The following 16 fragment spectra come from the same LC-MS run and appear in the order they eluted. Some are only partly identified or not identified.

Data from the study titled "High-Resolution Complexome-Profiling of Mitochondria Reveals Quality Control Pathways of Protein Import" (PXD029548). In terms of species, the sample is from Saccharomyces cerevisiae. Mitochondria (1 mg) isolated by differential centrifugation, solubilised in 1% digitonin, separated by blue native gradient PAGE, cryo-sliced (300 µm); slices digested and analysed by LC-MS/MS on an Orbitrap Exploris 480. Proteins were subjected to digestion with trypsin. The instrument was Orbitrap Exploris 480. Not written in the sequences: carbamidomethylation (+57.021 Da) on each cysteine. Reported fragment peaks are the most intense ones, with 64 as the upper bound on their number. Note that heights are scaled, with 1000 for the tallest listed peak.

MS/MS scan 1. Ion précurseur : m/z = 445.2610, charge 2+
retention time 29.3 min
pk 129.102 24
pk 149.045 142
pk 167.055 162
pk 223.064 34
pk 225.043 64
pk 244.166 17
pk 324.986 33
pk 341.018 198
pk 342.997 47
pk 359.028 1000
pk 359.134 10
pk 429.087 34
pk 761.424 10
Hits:
1. KFVEAAPK, probable, 90%
PTMs: none
Theoretical neutral mass: 888.5069 Da
Precursor error: +0.6 ppm
Measured neutral mass: 888.507 Da
Matched peaks: y1-H2O = 129.102; y2 = 244.166; y7 = 761.424

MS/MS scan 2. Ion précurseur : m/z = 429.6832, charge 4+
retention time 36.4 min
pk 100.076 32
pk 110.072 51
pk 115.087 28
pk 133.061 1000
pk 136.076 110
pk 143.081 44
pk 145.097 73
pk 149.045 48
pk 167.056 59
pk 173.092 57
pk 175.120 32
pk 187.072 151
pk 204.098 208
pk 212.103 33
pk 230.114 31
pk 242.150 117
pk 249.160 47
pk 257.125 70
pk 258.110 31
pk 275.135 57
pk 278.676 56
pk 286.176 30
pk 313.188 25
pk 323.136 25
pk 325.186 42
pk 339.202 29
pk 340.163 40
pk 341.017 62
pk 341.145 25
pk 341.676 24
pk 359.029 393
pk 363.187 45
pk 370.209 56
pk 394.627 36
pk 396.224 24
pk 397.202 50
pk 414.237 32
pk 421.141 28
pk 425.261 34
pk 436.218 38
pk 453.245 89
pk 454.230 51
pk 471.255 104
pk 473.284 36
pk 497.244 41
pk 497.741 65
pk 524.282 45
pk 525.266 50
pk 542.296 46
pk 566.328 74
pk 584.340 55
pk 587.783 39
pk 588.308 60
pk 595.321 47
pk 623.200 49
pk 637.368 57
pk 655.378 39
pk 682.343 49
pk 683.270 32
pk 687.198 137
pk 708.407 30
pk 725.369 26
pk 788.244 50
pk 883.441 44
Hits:
1. TGTYHDDDEPCHLR, possible, 60%
Measured neutral mass: 1714.704 Da
Matched peaks: imm Y = 136.076; imm H = 110.072; y5 = 682.343; y3 = 425.261; y1 = 175.120; y5++ = 341.676
Another precursor seems to contribute: IYQSAHDAINR/3 at m/z 429.89, with y4 = 473.284; y5 = 588.308; y6 = 725.369; y8 = 883.441

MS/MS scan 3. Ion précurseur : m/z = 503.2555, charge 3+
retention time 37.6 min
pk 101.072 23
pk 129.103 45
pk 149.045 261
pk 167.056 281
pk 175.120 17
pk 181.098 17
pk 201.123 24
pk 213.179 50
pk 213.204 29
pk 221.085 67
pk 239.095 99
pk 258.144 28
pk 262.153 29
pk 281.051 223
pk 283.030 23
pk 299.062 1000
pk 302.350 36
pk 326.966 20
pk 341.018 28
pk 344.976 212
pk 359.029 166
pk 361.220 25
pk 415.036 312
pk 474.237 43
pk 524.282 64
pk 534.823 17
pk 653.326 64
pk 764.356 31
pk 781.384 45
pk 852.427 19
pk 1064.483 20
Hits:
1. IDKGNQAQEYVSR, probable, 90%
PTMs: none
Theoretical neutral mass: 1506.7427 Da
Precursor error: +1.3 ppm
Measured neutral mass: 1506.745 Da
Matched peaks: y4 = 524.282; y5 = 653.326; y6 = 781.384; y6-NH3 = 764.356; y2 = 262.153; y3 = 361.220; a2 = 201.123; imm Q = 101.072; y7 = 852.427; y1 = 175.120

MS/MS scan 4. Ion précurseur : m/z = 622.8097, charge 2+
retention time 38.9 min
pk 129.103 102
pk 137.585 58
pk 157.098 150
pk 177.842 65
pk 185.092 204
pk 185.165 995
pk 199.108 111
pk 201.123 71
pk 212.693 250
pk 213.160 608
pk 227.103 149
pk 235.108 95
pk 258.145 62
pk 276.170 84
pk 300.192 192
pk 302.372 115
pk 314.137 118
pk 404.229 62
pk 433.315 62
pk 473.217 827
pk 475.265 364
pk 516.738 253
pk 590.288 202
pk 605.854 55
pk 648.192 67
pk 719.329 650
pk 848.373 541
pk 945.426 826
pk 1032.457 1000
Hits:
1. VISPEEDAQTR, confident, 99%
PTMs: none
Theoretical neutral mass: 1243.6044 Da
Precursor error: +0.3 ppm
Measured neutral mass: 1243.605 Da
Matched peaks: y9 = 1032.457; a2 = 185.165; y8++ = 473.217; y8 = 945.426; y6 = 719.329; b2 = 213.160; y7 = 848.373; y4 = 475.265; y9++ = 516.738; int SP = 185.092; y5 = 590.288; b3 = 300.192; int SP-CO = 157.098; int PE = 227.103; int SPE = 314.137; int PE-CO = 199.108; y2 = 276.170; int IS = 201.123; y3 = 404.229

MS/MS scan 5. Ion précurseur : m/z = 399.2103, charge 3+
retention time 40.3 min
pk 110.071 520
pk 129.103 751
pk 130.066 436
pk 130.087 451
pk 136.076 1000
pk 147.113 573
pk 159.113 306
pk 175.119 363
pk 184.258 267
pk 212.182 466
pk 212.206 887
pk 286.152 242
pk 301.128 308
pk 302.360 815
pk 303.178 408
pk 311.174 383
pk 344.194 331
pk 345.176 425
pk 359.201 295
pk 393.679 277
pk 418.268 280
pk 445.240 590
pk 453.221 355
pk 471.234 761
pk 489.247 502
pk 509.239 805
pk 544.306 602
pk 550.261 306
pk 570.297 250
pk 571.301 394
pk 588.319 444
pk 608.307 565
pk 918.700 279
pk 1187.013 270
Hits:
1. KSWSVVM[+15.9949]QSK, probable, 90%
PTMs: oxidation on M7
Theoretical neutral mass: 1194.6067 Da
Precursor error: +2.0 ppm
Measured neutral mass: 1194.609 Da
Matched peaks: y4 = 509.239; b4-H2O = 471.234; y1-H2O = 129.103; y5-CH4SO = 544.306; y4-CH4SO = 445.240; y1 = 147.113; y5 = 608.307; b4 = 489.247; y1-NH3 = 130.087; b5 = 588.319; y3-NH3 = 345.176; b6++ = 344.194

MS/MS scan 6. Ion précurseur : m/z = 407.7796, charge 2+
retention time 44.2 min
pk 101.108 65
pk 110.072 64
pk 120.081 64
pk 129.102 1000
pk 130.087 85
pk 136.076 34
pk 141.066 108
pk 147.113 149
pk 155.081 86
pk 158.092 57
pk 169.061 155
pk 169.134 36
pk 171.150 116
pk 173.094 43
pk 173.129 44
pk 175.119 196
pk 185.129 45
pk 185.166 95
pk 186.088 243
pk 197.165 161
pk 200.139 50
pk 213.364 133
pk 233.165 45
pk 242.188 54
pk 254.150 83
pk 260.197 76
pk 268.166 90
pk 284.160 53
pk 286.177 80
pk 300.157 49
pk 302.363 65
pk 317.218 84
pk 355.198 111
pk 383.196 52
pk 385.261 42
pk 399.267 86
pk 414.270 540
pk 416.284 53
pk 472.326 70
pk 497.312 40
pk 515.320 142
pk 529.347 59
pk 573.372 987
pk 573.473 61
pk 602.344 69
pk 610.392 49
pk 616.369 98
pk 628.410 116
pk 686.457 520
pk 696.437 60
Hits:
1. KITALIR, confident, 99%
PTMs: none
Theoretical neutral mass: 813.5436 Da
Precursor error: +1.3 ppm
Measured neutral mass: 813.545 Da
Matched peaks: y5 = 573.372; b4 = 414.270; y6 = 686.457; y1 = 175.119; int ITA-H2O = 268.166; parent-NH3++ = 399.267; int ITA = 286.177; y4 = 472.326; a1 = 101.108; y1-NH3 = 158.092; b2 = 242.188

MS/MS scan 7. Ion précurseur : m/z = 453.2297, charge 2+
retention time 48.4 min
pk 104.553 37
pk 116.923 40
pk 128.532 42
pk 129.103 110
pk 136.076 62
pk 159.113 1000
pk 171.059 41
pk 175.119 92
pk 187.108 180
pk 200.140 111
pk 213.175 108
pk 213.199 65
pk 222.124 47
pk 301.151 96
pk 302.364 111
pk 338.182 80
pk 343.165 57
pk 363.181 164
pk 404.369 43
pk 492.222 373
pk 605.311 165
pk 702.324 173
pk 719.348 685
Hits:
1. SVNIEMGR, confident, 99%
PTMs: none
Theoretical neutral mass: 904.4437 Da
Precursor error: +1.3 ppm
Measured neutral mass: 904.445 Da
Matched peaks: a2 = 159.113; y6 = 719.348; y4 = 492.222; b2 = 187.108; y6-NH3 = 702.324; y5 = 605.311; y3 = 363.181; b3 = 301.151; y1 = 175.119

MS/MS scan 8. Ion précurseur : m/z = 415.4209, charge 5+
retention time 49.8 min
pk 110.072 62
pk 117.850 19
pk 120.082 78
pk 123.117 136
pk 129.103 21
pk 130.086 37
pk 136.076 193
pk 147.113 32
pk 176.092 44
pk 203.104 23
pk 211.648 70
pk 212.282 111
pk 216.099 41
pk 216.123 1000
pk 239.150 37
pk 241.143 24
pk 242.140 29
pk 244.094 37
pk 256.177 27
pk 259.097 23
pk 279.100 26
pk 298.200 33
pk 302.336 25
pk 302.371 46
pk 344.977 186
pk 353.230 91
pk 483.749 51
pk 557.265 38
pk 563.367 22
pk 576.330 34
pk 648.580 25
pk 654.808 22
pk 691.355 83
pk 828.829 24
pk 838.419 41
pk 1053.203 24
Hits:
1. VRPPITTVEHAGDESSLHK, probable, 90%
PTMs: none
Theoretical neutral mass: 2072.0651 Da
Precursor error: +1.5 ppm
Measured neutral mass: 2072.068 Da
Matched peaks: y16^5 = 344.977; b3 = 353.230; imm H = 110.072; b2-NH3 = 239.150; y1-NH3 = 130.086; y1 = 147.113; b2 = 256.177; y12++ = 654.808; b5 = 563.367; y1-H2O = 129.103

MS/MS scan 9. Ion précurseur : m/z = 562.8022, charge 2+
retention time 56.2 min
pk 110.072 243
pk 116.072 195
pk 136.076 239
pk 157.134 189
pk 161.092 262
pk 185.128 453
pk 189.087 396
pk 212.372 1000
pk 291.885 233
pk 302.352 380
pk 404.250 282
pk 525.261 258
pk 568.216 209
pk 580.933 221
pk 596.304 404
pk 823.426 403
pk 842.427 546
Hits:
1. STLNIANTYK, probable, 90%
PTMs: none
Theoretical neutral mass: 1123.5873 Da
Precursor error: +2.2 ppm
Measured neutral mass: 1123.590 Da
Matched peaks: y5 = 596.304; y7 = 823.426; b2 = 189.087; a2 = 161.092; y4 = 525.261; imm Y = 136.076

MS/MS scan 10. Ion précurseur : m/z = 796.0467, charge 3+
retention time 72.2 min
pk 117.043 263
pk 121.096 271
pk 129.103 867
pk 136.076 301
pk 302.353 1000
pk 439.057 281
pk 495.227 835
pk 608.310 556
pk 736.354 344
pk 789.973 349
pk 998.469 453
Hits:
1. ASTAKPPISEQDYDFQISCTK, possible, 60%
Measured neutral mass: 2385.118 Da
Matched peaks: y1-H2O = 129.103; y4 = 495.227; y5 = 608.310; y8 = 998.469; y6 = 736.354; imm Y = 136.076

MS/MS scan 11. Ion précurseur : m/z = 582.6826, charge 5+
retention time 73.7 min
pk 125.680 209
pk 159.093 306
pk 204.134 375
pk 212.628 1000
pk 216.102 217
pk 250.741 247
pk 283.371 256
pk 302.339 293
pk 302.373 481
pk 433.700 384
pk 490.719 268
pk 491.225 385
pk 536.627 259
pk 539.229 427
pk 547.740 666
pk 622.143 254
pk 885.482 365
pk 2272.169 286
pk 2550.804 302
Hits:
1. TGHGHVNYNNIPSVM[+15.9949]YSHPEVAWVGK, possible, 60%
Measured neutral mass: 2908.377 Da
Matched peaks: b10++ = 547.740; b10-NH3++ = 539.229; int VNYN = 491.225; b8++ = 433.700; y2 = 204.134; y8 = 885.482; imm W = 159.093; b9++ = 490.719

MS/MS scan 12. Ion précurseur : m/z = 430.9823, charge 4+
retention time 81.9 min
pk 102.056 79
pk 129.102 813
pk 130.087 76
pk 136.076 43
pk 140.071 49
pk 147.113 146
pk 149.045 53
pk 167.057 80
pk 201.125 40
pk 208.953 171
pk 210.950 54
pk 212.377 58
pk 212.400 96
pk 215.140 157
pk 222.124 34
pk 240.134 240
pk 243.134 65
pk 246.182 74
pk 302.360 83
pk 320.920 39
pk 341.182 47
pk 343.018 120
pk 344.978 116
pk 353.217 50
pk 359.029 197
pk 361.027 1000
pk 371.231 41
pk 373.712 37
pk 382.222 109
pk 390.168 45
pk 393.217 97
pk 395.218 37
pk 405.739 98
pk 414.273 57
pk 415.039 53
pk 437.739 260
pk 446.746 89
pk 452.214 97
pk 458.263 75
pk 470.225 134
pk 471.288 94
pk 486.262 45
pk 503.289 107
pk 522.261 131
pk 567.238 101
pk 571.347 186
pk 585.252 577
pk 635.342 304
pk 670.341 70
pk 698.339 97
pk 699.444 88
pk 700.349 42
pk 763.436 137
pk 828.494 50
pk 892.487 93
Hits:
1. ETKEDLIEKLEM[+15.9949]VK, confident, 99%
PTMs: oxidation on M12
Theoretical neutral mass: 1719.8965 Da
Precursor error: +2.1 ppm
Measured neutral mass: 1719.900 Da
Matched peaks: y1-H2O = 129.102; b5-H2O = 585.252; y5 = 635.342; y7-H2O++ = 437.739; y5-CH4SO = 571.347; y1 = 147.113; y6 = 763.436; b4-H2O = 470.225; y4 = 522.261; y6++ = 382.222; y8++ = 503.289; y3 = 393.217; b6-H2O = 698.339; y8-CH4SO++ = 471.288; y7 = 892.487; y7++ = 446.746; y6-CH4SO = 699.444; a1 = 102.056; y1-NH3 = 130.087; y4-CH4SO = 458.263; y2 = 246.182; int IEK-H2O = 353.217; b3-H2O = 341.182; int LEM[+15.9949] = 390.168; int IEK = 371.231; y6-NH3++ = 373.712

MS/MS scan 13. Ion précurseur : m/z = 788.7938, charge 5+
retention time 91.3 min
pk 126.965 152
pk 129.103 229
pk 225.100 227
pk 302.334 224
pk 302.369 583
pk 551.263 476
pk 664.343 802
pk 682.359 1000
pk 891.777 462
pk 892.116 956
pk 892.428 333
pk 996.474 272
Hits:
1. HSPTQIIETPYPPTQKPNSNIQSHSFNVDPSGFFK, possible, 60%
Measured neutral mass: 3938.933 Da
Matched peaks: y6 = 682.359; y24+++ M+1 = 892.116; b6 = 664.343; b5 = 551.263; y24+++ = 891.777; y1-H2O = 129.103; b2 = 225.100

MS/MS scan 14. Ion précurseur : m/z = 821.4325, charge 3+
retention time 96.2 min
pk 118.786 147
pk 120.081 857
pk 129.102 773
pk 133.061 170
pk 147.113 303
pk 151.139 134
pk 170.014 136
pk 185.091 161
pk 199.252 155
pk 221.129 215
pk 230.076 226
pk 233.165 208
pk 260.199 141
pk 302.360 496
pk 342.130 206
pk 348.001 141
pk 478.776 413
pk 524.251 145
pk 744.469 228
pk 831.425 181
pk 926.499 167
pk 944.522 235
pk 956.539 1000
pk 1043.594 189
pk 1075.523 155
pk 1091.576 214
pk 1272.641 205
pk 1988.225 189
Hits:
1. FLKPDELTFVNDSPDGNTVIIK, probable, 90%
PTMs: none
Theoretical neutral mass: 2461.2741 Da
Precursor error: +0.7 ppm
Measured neutral mass: 2461.276 Da
Matched peaks: y9 = 956.539; imm F = 120.081; y1-H2O = 129.102; y9++ = 478.776; y1 = 147.113; b8 = 944.522; y7 = 744.469; int ND = 230.076; b9 = 1091.576; a2 = 233.165; int PDE = 342.130; y12 = 1272.641; y10 = 1043.594; b8-H2O = 926.499; int SP = 185.091; y2 = 260.199

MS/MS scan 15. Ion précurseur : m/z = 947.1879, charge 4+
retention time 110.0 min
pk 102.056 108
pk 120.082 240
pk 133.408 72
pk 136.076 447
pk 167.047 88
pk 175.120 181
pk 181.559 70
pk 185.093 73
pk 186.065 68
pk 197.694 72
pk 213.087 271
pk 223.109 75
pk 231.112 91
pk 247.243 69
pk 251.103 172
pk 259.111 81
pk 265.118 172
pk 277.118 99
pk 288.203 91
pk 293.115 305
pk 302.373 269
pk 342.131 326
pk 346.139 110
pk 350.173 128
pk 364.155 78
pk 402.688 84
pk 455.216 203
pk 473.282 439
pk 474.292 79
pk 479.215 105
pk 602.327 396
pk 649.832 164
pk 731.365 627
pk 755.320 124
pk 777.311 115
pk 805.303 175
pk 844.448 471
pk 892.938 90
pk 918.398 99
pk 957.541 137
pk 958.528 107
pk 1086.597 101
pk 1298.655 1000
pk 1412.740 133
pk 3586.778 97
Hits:
1. YEYSDFINDSGETVEFESYVIPDELLEEGQLR, probable, 90%
PTMs: none
Theoretical neutral mass: 3784.7156 Da
Precursor error: +1.8 ppm
Measured neutral mass: 3784.722 Da
Matched peaks: y11 = 1298.655; y6 = 731.365; y7 = 844.448; imm Y = 136.076; y4 = 473.282; y5 = 602.327; int PDE = 342.131; b2 = 293.115; int PD = 213.087; imm F = 120.082; int IPDE = 455.216; y1 = 175.120; b6 = 805.303; a2 = 265.118; int YS = 251.103; y11++ = 649.832; y8 = 957.541; int SYV = 350.173; a6 = 777.311; imm E = 102.056; int ESYV = 479.215; y9 = 1086.597; int EF = 277.118; b7 = 918.398; y2 = 288.203; int YS-CO = 223.109; int PD-CO = 185.093

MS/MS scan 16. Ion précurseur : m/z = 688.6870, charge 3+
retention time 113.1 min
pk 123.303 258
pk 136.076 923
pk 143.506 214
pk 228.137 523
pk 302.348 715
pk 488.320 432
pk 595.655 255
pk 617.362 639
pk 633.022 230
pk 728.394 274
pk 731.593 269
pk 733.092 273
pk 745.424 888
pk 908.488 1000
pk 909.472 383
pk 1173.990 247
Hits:
1. LNMLEEAQNLYQELLSR, probable, 90%
PTMs: none
Theoretical neutral mass: 2063.0357 Da
Precursor error: +1.7 ppm
Measured neutral mass: 2063.039 Da
Matched peaks: y7 = 908.488; imm Y = 136.076; y6 = 745.424; y5 = 617.362; b2 = 228.137; y4 = 488.320; y6-NH3 = 728.394